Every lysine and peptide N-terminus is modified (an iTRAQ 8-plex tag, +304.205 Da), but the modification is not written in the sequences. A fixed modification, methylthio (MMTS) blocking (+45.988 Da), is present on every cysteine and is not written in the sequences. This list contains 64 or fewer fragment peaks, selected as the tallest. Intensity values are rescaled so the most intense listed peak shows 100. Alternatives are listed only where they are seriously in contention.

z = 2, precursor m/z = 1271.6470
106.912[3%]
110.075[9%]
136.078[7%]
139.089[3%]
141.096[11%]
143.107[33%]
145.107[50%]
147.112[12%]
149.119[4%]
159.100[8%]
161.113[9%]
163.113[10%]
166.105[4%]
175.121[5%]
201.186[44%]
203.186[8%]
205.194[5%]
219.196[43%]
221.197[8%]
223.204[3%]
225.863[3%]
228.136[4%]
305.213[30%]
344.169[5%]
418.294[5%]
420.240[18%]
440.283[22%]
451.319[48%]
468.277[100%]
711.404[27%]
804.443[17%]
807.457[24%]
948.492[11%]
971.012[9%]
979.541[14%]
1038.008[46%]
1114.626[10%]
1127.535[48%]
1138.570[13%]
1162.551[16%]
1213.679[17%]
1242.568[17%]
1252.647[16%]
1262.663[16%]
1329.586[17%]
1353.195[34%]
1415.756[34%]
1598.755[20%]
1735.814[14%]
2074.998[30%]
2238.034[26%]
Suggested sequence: YPIEHGIVSN[Deamidated]WDDMEK
Posterior probability: 99%
Alternatives: -
Modified residues: deamidation on N10 | Molecular formula: C100[13C]14H172N26[15N]2O35S | Theoretical neutral mass: 2541.2671 Da | Intensity explained: 52% | Neutral mass: 2541.279 Da
Interpreted peaks: [(468.277, "b1"), (451.319, "y1"), (1127.535, "y6"), (1038.008, "y15^2"), (1415.756, "b10"), (305.213, "intact tag"), (2074.998, "y15"), (711.404, "y3"), (807.457, "b4"), (440.283, "a1"), (1598.755, "y11"), (1213.679, "b8"), (1242.568, "y7"), (1329.586, "y8"), (1735.814, "y12"), (1114.626, "b7"), (136.078, "imm Y")]

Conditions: Species listed for the study: Lupinus albus and Lupinus mutabilis. Conditions of this sample: material: embryonic axes; time: 96 h in vitro culture; medium: Heller medium. enzyme=trypsin. Note that the instrument was Q Exactive.